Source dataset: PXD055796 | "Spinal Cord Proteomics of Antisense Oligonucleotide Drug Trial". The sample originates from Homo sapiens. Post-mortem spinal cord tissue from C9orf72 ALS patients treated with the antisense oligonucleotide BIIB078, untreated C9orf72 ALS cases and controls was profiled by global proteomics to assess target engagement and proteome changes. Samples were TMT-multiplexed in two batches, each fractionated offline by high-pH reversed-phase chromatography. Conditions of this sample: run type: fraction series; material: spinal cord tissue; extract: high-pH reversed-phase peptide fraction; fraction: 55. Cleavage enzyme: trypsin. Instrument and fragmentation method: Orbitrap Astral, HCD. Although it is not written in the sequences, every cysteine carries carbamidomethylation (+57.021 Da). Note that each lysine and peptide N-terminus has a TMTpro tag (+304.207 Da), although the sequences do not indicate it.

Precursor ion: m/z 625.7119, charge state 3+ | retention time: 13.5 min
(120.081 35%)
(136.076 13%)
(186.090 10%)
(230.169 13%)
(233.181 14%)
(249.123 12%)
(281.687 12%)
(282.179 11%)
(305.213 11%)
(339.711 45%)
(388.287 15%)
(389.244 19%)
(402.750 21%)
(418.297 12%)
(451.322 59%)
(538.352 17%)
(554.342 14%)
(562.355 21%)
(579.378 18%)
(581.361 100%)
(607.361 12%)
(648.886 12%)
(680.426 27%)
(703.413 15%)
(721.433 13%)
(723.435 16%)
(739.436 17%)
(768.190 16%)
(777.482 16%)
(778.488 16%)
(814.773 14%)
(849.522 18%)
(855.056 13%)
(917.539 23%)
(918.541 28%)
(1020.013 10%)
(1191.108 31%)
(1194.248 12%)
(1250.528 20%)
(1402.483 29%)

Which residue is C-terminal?
K, that is, lysine.

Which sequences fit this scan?
LYPVASLFTQK
Confidence: 99%

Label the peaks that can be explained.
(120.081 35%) imm(F)
(136.076 13%) imm(Y)
(186.090 10%) ?
(230.169 13%) ?
(233.181 14%) ?
(249.123 12%) ?
(281.687 12%) ?
(282.179 11%) ?
(305.213 11%) whole tag
(339.711 45%) ?
(388.287 15%) ?
(389.244 19%) ?
(402.750 21%) ?
(418.297 12%) b(1)
(451.322 59%) y(1)
(538.352 17%) ?
(554.342 14%) ?
(562.355 21%) y(2)-NH3
(579.378 18%) y(2)
(581.361 100%) b(2)
(607.361 12%) ?
(648.886 12%) ?
(680.426 27%) y(3)
(703.413 15%) ?
(721.433 13%) ?
(723.435 16%) ?
(739.436 17%) ?
(768.190 16%) ?
(777.482 16%) b(4)
(778.488 16%) ?
(814.773 14%) ?
(849.522 18%) ?
(855.056 13%) ?
(917.539 23%) b(6)-H2O
(918.541 28%) ?
(1020.013 10%) ?
(1191.108 31%) ?
(1194.248 12%) ?
(1250.528 20%) ?
(1402.483 29%) ?

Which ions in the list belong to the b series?
b1, b2 and b4.

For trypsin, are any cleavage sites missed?
None present.

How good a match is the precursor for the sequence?
Theoretical m/z = 625.7127, thus error = -1.3 ppm.